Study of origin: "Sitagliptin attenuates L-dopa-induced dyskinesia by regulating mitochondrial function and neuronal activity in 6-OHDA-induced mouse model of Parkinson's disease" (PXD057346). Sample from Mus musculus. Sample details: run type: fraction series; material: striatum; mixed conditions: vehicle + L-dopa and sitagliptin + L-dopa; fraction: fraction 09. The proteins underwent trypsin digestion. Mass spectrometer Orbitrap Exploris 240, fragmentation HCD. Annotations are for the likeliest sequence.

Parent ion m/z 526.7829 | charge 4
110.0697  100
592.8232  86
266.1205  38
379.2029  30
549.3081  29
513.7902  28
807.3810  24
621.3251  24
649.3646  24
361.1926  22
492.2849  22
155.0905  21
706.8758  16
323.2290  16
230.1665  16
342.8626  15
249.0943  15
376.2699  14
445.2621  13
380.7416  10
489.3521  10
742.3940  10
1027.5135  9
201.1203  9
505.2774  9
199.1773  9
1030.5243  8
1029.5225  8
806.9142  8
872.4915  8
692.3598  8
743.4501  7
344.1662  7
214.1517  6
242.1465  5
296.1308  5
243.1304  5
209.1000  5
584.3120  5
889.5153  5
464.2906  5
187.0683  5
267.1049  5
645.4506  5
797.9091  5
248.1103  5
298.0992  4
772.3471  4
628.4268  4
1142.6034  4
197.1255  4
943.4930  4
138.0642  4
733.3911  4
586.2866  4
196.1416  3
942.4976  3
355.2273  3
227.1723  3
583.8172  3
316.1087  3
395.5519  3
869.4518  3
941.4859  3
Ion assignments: {"110.0697": "imm. H", "187.0683": "int. AD", "199.1773": "int. LL-CO", "201.1203": "int. IS", "209.1000": "int. AH", "214.1517": "int. QL-CO", "227.1723": "int. LL", "230.1665": "intact tag", "242.1465": "int. QL", "243.1304": "int. LE", "248.1103": "b_2-H2O", "249.0943": "b_2-NH3", "266.1205": "b_2", "267.1049": "int. HE", "296.1308": "int. SAH", "298.0992": "int. EAD-H2O", "316.1087": "int. EAD", "323.2290": "y_3 2+", "342.8626": "y_6 3+", "355.2273": "int. QLL", "361.1926": "b_3-H2O", "376.2699": "y_1", "379.2029": "b_3", "380.7416": "y_4 2+", "395.5519": "y_8 3+", "445.2621": "y_5 2+", "464.2906": "a_4", "489.3521": "y_2", "492.2849": "b_4", "505.2774": "y_6-NH3 2+", "513.7902": "y_6 2+", "549.3081": "y_7 2+", "583.8172": "y_8-H2O 2+", "584.3120": "y_8-NH3 2+", "592.8232": "y_8 2+", "621.3251": "b_5", "628.4268": "y_3-NH3", "645.4506": "y_3", "649.3646": "y_9 2+", "692.3598": "b_6", "706.8758": "y_10 2+", "733.3911": "y_11-H2O 2+", "742.3940": "y_11 2+", "743.4501": "y_4-NH3", "797.9091": "y_12-H2O 2+", "806.9142": "y_12 2+", "807.3810": "b_7", "872.4915": "y_5-NH3", "889.5153": "y_5"}
Proposed peptides:
1) HQLLEADISAHEDRLK[+229.1629], 99%
Elemental formula: C88[13C]4H151N26[15N]O29
Theoretical neutral mass: 2103.1276 Da
Bonds covered: 14 of 15
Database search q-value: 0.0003
Protein match: Spectrin alpha chain, non-erythrocytic 1 (Sptan1, P16546)
Location: 1700-1715
Protein's organism: Mus musculus
Neutral mass: 2103.102 Da
Order not shown by the fragments: H1-Q2